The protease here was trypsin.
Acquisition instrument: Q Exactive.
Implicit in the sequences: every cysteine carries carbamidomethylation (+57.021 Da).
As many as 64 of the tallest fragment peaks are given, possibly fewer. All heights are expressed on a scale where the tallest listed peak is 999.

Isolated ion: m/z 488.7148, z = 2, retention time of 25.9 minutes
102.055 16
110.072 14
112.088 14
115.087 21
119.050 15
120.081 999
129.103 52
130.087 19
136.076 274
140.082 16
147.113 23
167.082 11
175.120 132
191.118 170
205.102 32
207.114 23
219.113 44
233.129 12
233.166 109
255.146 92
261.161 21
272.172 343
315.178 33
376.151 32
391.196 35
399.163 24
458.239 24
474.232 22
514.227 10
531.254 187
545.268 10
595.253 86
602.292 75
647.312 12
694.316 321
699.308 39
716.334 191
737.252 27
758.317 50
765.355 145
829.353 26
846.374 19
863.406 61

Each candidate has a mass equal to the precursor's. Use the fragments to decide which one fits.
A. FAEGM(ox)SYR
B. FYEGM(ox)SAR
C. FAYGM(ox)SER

Pick C, FAYGM(ox)SER. Matching b and y ions: 4 for A, 2 for B and 6 for C.

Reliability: near certain
Interpreted peaks:
102.055 immonium E
112.088 immonium R-NH3
120.081 immonium F
136.076 immonium Y
175.120 y1
191.118 a2
219.113 b2
391.196 y3
474.232 y4-CH4SO
531.254 y5-CH4SO
595.253 y5
694.316 y6-CH4SO
758.317 y6
765.355 y7-CH4SO
829.353 y7
Probable second peptide in the scan: IFNGSGEPR (2+, m/z 488.75): b2 261.161, y2 272.172, y4 458.239, y5 545.268, y6 602.292, y7 716.334, y8 863.406